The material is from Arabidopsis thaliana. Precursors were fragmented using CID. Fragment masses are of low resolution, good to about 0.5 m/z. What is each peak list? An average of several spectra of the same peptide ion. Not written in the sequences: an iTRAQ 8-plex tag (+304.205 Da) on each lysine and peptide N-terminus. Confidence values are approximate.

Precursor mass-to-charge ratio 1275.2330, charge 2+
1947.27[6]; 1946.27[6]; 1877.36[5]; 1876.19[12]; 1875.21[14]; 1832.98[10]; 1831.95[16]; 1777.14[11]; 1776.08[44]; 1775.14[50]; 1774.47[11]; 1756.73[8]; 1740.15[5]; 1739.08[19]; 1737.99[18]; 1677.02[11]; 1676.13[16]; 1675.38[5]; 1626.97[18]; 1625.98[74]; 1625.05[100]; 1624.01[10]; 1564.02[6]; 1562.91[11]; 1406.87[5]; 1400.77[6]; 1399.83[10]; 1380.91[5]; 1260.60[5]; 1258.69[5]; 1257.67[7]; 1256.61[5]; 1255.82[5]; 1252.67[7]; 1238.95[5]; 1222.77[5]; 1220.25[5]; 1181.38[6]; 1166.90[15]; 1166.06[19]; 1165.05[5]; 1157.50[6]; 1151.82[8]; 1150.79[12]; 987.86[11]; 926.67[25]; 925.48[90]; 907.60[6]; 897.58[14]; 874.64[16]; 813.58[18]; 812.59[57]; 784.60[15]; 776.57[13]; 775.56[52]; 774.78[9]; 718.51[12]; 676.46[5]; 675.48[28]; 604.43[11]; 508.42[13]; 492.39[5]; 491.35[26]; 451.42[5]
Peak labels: y1 at 451.42 | y2 at 508.42 | y4 at 718.51 | y5 at 775.56 | y6 at 874.64 | y7 at 987.86 | y8 at 1150.79 | y10 at 1380.91 | y12 at 1625.05 | y13 at 1737.99 | y14 at 1875.21 | y15 at 1946.27 | b2 at 491.35 | b3 at 604.43 | b4 at 675.48 | b5 at 812.59 | b6 at 925.48 | b10 at 1399.83 | b11 at 1562.91 | b12 at 1676.13 | b13 at 1775.14 | b14 at 1831.95 | b6-H2O at 907.60 | b9-H2O at 1252.67 | a5 at 784.60 | a6 at 897.58 | b2 isotope at 492.39 | b4 isotope at 676.46 | y5 isotope at 776.57 | b5 isotope at 813.58 | b6 isotope at 926.67 | b10 isotope at 1400.77 | b11 isotope at 1564.02 | y12 isotope at 1625.98 | b12 isotope at 1677.02 | y13 isotope at 1739.08 | b13 isotope at 1776.08 | b14 isotope at 1832.98 | y14 isotope at 1876.19 | y15 isotope at 1947.27
Best hit: ADLAHLPFTEYLVGPIGK
Conf.: almost certain, 99%
Calculated mass: 2548.4515 Da | Backbone bonds with an ion: 13 of 17 | Protein match: Glutathione S-transferase F10 (GSTF10, P42761) | Location: 164-181